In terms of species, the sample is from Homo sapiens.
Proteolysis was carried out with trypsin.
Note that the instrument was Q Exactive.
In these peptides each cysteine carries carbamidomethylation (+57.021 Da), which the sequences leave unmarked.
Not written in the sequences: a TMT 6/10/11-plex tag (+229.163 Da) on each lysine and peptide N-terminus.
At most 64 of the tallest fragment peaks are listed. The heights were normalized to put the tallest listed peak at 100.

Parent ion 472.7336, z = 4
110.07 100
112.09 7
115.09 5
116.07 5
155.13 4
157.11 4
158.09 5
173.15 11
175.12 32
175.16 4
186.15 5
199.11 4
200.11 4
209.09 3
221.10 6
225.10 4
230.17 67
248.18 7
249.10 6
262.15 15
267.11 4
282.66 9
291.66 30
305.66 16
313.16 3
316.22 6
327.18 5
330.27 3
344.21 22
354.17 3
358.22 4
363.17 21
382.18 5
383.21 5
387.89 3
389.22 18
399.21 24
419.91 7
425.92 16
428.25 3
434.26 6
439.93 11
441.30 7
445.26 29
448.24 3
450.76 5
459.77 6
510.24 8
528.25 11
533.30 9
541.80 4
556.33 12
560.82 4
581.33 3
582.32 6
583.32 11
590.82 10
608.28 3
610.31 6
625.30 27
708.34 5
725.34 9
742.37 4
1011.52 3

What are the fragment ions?
110.07 (immonium H), 112.09 (immonium R-NH3), 157.11 (y1-H2O), 158.09 (y1-NH3), 175.12 (y1), 200.11 (y3^2), 225.10 (int. HS), 230.17 (intact tag), 249.10 (int. EH-H2O), 262.15 (y2), 267.11 (int. EH), 305.66 (b3^2), 313.16 (y5^2), 316.22 (a1), 344.21 (b1), 354.17 (b4-H2O^2), 363.17 (b4^2), 382.18 (y3-NH3), 399.21 (y3), 445.26 (a2), 448.24 (prec-H3PO4^4), 510.24 (y4-H2O), 528.25 (y4), 533.30 (y7-H3PO4^2), 541.80 (b5^2), 582.32 (a3), 583.32 (b6-H3PO4^2), 590.82 (y8-H3PO4^2), 608.28 (y5-NH3), 610.31 (b3), 625.30 (y5), 725.34 (b4)

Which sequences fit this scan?
NEHDKT[Phospho]PEHSR
How sure: firm, 98%

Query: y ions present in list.
y1, y2, y3, y4 and y5.

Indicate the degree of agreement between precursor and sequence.
Calculated m/z: 472.7333; error: +0.6 ppm.

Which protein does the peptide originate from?
Paired amphipathic helix protein Sin3b (SIN3B, O75182), residues 257 to 267.

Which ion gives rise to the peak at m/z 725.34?
The ion b4 gives the peak at m/z 725.34; it corresponds to the first 4 residues (NEHD), charge 1+.